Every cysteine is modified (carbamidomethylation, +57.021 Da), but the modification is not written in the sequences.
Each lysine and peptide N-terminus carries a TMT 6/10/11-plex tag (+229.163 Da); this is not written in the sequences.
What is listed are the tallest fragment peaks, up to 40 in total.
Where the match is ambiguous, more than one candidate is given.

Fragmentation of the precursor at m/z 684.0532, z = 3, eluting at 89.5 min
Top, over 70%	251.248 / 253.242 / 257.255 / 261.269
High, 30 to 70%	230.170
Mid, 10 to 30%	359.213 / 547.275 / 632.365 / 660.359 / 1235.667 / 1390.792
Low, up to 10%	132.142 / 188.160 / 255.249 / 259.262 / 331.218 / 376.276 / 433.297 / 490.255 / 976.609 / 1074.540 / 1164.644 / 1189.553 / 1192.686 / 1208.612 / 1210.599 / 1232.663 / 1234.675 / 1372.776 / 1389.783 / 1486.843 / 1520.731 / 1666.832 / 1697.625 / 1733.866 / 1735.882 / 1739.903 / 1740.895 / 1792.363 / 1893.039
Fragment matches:
intact tag	230.17
a1+	331.22
b1+	359.21
y1+	376.28
b2+	490.26
b3+	547.28
a4+	632.37
b4+	660.36
y4+	976.61
b8+	1074.54
b9+	1189.55
y6+	1192.69
y8-H2O+	1372.78
y8+	1390.79
y9-NH3+	1486.84
Leading candidate: EMGLPTSEDQKK (99%)
Molecular formula: C80[13C]12H155N18[15N]3O28S | Calculated mass: 2049.1385 Da | Precursor error: -0.3 ppm | Explained intensity: 28% | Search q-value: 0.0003 | Protein match: Nuclear migration protein nudC (MGAL_10B074680, A0A8B6GXZ3) | Protein's organism: Mytilus galloprovincialis | Neutral mass: 2049.138 Da | Order not fixed by the main ion series: P5-T6, S7-E8, Q10-K11

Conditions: Sample: Mytilus galloprovincialis. Sample details: run type: fraction series; material: gills; mixed conditions: control, solvent control (acetone) and TDCPP 10 µg/L at 7 and 28 days; extract: high pH reversed-phase peptide fraction; fraction: fraction 4. The protease here was trypsin. Spectra from LTQ Orbitrap Elite.